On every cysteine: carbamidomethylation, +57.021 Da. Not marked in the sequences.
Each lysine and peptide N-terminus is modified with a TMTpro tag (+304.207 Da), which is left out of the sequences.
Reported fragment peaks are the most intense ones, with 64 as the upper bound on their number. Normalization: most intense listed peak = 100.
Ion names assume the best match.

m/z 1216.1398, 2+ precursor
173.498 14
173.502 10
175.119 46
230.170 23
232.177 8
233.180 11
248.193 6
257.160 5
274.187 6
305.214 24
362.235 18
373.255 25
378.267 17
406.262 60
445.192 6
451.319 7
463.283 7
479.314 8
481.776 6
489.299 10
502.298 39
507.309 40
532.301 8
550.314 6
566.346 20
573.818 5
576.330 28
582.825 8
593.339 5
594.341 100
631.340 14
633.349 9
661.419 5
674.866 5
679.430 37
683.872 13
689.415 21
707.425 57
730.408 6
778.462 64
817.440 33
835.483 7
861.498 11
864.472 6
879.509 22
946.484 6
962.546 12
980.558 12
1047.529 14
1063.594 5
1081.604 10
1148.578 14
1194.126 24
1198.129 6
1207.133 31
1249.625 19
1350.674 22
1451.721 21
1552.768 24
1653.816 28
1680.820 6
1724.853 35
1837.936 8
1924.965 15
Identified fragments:
y1: 175.119
y2: 274.187
y3: 373.255
y4: 502.298
y5: 631.340
y6: 730.408
y7: 817.440
y8: 946.484
y9: 1047.529
y10: 1148.578
y11: 1249.625
y12: 1350.674
y13: 1451.721
y14: 1552.768
y15: 1653.816
y16: 1724.853
y17: 1837.936
y18: 1924.965
b1: 406.262
b2: 507.309
b3: 594.341
b4: 707.425
b5: 778.462
b6: 879.509
b7: 980.558
b8: 1081.604
y2-NH3: 257.160
b2-H2O: 489.299
b3-H2O: 576.330
b4-H2O: 689.415
b6-H2O: 861.498
b7-H2O: 962.546
b8-H2O: 1063.594
a1: 378.267
a2: 479.314
a3: 566.346
a4: 679.430
precursor-H2O++: 1207.133
int. ESVE: 445.192
cleaved tag: 305.214
Putative peptide: TTSIATTTTTTTESVEEVVR (near certain)
Theoretical neutral mass: 2430.2662 Da | Bond coverage: 19 of 19 | From protein: Amyloid-beta precursor protein (App, P08592) | Location: 269-288 | Taxon: Rattus norvegicus | Order not fixed by the main ion series: none

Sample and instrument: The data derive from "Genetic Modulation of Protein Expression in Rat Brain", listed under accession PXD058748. Derived from Rattus norvegicus. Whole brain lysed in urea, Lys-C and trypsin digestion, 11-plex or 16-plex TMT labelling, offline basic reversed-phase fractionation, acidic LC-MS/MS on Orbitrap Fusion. Experimental condition: material: whole brain. The digest was prepared with trypsin. Recorded with HCD fragmentation (instrument: Orbitrap Fusion).